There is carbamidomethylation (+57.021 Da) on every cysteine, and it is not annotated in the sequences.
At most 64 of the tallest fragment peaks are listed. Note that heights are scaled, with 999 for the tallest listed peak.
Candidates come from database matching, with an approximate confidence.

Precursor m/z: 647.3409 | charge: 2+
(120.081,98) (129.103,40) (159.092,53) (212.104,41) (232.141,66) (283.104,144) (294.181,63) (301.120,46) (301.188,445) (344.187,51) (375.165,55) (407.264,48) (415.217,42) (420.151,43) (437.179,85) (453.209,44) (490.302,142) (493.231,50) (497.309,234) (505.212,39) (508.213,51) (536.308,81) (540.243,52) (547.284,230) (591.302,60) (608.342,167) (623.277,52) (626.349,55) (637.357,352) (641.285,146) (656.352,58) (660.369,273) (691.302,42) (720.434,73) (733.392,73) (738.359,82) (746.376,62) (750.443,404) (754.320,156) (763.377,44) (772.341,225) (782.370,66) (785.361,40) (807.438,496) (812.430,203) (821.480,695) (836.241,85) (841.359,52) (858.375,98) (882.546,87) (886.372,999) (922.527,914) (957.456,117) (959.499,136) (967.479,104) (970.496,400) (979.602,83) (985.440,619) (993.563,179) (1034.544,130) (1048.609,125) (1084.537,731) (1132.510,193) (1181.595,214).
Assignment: EGNATAITELFK, high
Mods: none | Calculated mass: 1292.6612 Da | Error: +4.6 ppm | Share of listed intensity explained: 27% | Species: Toxoplasma gondii | Neutral mass: 1292.667 Da | Order taken from the database: E1-N3, F11-K12
Assignments:
294.18 → y2+
407.26 → y3+
536.31 → y4+
637.36 → y5+
750.44 → y6+
821.48 → y7+
922.53 → y8+
993.56 → y9+
129.10 → y1-H2O+
283.10 → b3-H2O+
415.22 → int AITE
120.08 → imm F

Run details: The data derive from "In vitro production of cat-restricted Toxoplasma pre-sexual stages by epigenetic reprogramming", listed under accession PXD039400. Organisms in this study: Homo sapiens and Toxoplasma gondii RH. The sample: strain: RH AP2XII-1 mAID / AP2XI-2 mAID; material: infected human foreskin fibroblast cells; genotype: AP2XII-1 and AP2XI-2 conditional double knockdown (auxin-inducible degron); treatment: indole-3-acetic acid (AP2 depletion); time: 48 h; medium: DMEM with 10% fetal bovine serum. Cleavage enzyme: trypsin. Measured on Q Exactive HF.